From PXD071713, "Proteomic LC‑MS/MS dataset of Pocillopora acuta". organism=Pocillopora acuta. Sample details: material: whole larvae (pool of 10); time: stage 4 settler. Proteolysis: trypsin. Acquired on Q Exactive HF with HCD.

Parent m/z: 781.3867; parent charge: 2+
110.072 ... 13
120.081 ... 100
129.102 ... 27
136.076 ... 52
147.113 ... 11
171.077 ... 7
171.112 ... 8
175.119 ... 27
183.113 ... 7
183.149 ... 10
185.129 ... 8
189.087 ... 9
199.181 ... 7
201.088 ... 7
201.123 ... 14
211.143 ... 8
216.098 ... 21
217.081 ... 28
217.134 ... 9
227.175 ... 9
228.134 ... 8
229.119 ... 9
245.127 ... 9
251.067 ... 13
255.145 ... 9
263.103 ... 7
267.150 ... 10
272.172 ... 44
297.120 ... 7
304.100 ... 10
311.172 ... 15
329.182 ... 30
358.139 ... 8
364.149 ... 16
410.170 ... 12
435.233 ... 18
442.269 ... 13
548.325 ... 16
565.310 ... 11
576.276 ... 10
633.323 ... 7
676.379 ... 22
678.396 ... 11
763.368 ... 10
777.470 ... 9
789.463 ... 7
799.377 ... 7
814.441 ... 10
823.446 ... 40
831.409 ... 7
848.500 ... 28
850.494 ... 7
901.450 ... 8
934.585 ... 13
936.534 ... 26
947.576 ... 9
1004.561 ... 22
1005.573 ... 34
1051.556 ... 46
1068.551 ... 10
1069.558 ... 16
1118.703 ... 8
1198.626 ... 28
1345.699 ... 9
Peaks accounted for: imm(F) = 120.081, imm(Y) = 136.076, y1 = 175.119, a2 = 189.087, internal-DL-CO = 201.123, b2 = 217.081, internal-DL = 229.119, y2-NH3 = 255.145, internal-DF = 263.103, y2 = 272.172, b3 = 364.149, internal-DFF = 410.170, y3 = 435.233, y4 = 548.325, y5 = 676.379, y6 = 823.446, y7 = 936.534, y8 = 1051.556, y9 = 1198.626, y10 = 1345.699
Peptide call: TDFFDLFQLYPR (prob. 0.99)
Elemental formula: C76H104N16O20
Share of listed intensity explained: 51%
Cleavages seen: 10 of 11
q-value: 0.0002
Precursor neutral mass: 1560.759 Da